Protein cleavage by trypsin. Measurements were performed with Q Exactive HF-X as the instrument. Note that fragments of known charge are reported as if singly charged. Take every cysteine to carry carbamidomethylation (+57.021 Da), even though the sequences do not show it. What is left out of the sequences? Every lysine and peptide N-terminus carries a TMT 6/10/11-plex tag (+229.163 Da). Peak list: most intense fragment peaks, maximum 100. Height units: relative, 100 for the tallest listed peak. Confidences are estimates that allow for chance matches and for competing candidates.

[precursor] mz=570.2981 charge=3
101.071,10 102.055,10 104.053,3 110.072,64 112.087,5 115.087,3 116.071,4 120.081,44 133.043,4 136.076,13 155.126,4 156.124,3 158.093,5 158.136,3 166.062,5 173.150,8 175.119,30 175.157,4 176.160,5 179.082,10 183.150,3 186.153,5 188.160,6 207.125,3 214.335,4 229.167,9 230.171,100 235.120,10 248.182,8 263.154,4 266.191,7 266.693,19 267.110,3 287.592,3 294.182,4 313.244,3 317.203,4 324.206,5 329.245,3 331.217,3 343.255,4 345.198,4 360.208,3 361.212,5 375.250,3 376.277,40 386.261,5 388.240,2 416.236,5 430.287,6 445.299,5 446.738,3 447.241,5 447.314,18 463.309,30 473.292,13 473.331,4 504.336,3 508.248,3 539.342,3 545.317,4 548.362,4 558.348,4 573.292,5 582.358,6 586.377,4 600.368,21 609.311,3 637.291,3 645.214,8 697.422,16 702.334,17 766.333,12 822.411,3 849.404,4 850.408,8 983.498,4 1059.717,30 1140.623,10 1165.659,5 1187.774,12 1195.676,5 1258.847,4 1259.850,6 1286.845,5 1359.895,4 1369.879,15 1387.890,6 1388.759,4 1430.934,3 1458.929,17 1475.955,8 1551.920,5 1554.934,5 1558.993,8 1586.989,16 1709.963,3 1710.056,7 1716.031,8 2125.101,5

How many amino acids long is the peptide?
Residue count: 10.

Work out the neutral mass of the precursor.
Multiplying (m/z − 1.00728) by 3 gives a neutral mass of 1707.872 Da.

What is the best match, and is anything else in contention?
MM[Oxidation]EEFVPHSK
Est. probability: 98%
Other possibilities: -

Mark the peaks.
376.28,y1
463.31,y2
600.37,y3
697.42,y4
361.21,b1
508.25,b2
637.29,b3
766.33,b4
445.30,y2-H2O
582.36,y3-H2O
573.29,b3-CH4SO
702.33,b4-CH4SO
849.40,b5-CH4SO
102.06,immonium E
104.05,immonium M
110.07,immonium H
120.08,immonium F
230.17,tag ion

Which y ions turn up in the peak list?
y1, y2, y3 and y4.

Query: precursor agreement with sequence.
Referenced to the computed m/z of 570.2983, the error is -0.3 ppm.

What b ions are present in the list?
b1, b2, b3 and b4.

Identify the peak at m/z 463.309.
That's y2 at m/z 463.309, in other words the last 2 residues (SK), charge 1+.